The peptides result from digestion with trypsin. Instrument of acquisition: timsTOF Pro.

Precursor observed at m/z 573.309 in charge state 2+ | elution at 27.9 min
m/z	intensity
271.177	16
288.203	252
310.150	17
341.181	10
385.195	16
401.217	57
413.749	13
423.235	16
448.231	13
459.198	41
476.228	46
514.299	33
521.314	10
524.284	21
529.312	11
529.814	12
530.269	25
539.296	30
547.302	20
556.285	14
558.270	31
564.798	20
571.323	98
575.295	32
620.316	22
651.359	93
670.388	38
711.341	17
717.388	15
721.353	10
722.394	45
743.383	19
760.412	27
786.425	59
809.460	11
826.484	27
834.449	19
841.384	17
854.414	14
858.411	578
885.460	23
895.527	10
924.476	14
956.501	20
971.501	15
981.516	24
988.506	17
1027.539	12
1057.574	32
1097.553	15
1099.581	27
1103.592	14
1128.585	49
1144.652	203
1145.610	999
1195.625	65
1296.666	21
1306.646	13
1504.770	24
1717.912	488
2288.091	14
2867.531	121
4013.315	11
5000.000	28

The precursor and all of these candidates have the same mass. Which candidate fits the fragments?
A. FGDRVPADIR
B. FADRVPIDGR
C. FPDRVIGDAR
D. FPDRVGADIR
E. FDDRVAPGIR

FGDRVPADIR, labeled A.

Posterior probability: 0.99
Interpreted peaks: {"1145.610": "parent", "858.411": "b8", "288.203": "y2", "571.323": "y5", "476.228": "b4", "459.198": "b4-NH3", "670.388": "y6", "575.295": "b5", "558.270": "b5-NH3", "826.484": "y7", "981.516": "y9-NH3", "547.302": "a5", "564.798": "parent-NH3++", "743.383": "b7", "841.384": "b8-NH3", "271.177": "y2-NH3", "971.501": "b9", "448.231": "a4", "413.749": "y7++", "809.460": "y7-NH3"}